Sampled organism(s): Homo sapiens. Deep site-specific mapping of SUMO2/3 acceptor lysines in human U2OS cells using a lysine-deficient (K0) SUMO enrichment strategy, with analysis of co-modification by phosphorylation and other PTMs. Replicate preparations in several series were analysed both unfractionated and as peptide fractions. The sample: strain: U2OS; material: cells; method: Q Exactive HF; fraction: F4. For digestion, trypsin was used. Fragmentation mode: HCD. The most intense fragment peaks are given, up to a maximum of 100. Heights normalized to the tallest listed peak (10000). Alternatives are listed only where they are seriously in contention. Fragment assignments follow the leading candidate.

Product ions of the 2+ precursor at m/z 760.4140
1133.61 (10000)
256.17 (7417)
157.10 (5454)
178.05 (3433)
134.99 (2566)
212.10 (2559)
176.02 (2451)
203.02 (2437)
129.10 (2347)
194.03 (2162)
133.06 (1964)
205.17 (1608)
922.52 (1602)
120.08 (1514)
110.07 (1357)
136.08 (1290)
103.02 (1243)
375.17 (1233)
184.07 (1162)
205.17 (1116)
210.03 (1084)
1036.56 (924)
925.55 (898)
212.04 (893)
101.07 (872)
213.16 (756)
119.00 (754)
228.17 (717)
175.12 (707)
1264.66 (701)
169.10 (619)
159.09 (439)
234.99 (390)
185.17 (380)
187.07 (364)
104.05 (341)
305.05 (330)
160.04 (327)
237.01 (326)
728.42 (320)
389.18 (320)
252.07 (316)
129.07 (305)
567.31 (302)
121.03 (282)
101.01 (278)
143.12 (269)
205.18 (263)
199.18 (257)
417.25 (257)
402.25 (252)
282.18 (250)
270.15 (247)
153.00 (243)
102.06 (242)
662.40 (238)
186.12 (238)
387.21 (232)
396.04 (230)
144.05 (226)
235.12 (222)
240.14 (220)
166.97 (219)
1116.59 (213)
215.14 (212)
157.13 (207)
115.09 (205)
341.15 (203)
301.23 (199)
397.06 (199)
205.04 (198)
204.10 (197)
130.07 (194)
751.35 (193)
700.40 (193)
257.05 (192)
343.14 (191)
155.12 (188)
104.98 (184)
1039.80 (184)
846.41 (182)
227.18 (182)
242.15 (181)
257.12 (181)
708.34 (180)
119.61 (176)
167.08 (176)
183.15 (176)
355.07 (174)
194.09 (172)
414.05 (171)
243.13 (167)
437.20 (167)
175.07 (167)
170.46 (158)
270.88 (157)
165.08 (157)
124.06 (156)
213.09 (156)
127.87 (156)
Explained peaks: 175.12 y1+, 402.25 y3+, 662.40 y5+, 922.52 y7+, 1036.56 y8+, 1133.61 y9+, 567.31 y9++, 1264.66 y10+, 157.10 b1+, 256.17 b2+, 387.21 b3+, 1116.59 y9-NH3+, 129.10 a1+, 228.17 a2+, 212.10 internal-PN, 343.14 internal-MPN, 375.17 internal-PNY, 104.05 immonium M, 120.08 immonium F, 136.08 immonium Y
Shortlist:
* [Carbamyl]-LVMPNYPFINIR - secure
PTMs: carbamylation on the N-terminus
Monoisotopic mass: 1518.8017 Da
Matched intensity: 48%
Bonds covered: 8 of 11
Protein match: ETS translocation variant 3 (ETV3, P41162)
Protein's organism: Homo sapiens
Measured neutral mass: 1518.813 Da